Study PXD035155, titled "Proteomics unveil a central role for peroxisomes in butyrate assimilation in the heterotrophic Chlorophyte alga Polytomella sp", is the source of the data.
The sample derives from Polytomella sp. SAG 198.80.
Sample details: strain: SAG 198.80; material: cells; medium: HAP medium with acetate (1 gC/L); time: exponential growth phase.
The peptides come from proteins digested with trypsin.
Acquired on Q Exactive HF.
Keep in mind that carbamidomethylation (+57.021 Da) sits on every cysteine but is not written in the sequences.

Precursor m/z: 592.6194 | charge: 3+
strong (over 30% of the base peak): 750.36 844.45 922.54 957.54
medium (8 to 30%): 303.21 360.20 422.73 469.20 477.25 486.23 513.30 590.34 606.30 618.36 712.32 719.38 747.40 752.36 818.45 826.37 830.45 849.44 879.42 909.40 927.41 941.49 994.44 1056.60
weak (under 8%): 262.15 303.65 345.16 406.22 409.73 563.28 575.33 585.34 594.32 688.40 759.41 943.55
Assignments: 345.16: CLA internal; 406.22: y3; 469.20: b4-NH3; 477.25: y4; 486.23: b4; 590.34: y5; 712.32: b6; 750.36: y6; 826.37: b7; 849.44: y7; 909.40: b8-H2O; 927.41: b8
Top hit: KENNPENTVCLACVK
Confidence: 99%
Calculated monoisotopic mass: 1774.8342 Da
Error: +1.2 ppm
Backbone bonds with an ion: 8 of 14
From protein: CRAL-TRIO domain-containing protein (PPAR00522_LOCUS8850, A0A7S0UYL0)
Residues: 73-87
Order not shown by the fragments: K1-N4, P5-E6, C13-K15
Likely co-fragmented peptide: KDPQHIVLPESLDKR/3 at m/z 592.33, with 303.21: y2; 606.30: b5; 618.36: y5; 719.38: b6; 747.40: y6; 818.45: b7; 844.45: y7; 957.54: y8; 1056.60: y9